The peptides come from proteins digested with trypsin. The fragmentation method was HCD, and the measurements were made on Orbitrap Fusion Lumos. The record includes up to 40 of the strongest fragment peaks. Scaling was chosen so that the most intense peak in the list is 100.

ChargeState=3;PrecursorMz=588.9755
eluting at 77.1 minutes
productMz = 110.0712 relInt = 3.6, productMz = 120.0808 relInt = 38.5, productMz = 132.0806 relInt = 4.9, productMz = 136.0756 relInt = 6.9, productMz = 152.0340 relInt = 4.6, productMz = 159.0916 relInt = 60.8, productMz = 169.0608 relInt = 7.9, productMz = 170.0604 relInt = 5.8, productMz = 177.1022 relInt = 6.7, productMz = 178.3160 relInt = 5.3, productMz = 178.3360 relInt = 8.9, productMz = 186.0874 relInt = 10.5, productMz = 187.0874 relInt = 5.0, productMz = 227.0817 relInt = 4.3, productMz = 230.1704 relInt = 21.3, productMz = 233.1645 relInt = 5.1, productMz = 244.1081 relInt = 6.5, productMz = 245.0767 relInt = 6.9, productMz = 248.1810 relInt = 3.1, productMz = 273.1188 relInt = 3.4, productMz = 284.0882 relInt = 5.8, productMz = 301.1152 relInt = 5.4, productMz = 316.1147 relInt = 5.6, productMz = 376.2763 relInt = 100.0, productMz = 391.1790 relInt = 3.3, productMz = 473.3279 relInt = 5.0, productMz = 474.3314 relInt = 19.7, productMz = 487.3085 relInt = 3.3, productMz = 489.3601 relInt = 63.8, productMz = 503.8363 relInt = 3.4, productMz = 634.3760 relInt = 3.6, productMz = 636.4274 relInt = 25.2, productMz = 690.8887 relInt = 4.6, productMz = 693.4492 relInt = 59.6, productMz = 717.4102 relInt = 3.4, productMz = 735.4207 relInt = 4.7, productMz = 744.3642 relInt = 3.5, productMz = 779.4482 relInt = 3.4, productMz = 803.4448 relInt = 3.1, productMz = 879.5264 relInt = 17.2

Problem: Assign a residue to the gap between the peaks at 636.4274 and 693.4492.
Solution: Gap: 57.0218 | Match: glycine (G) | Residue mass: 57.0215

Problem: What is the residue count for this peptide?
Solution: Residue count: 15.

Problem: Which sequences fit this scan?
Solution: GQDEASAGGIWGFIK(+229.16)
Estimated probability: 0.99
Other candidates: n/a

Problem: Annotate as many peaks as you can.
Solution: y1 at 376.2763 | y2 at 489.3601 | imm(W) at 159.0916 | y4 at 693.4492 | imm(F) at 120.0808 | y3 at 636.4274 | whole tag at 230.1704 | y5 at 879.5264 | b2 at 186.0874 | b2-17 at 169.0608 | DE internal at 245.0767 | WG internal at 244.1081 | b3-17 at 284.0882 | DEA internal at 316.1147 | b3 at 301.1152 | a3 at 273.1188 | WGF internal at 391.1790

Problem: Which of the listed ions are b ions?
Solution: b2 and b3.

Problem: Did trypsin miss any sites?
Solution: No missed sites.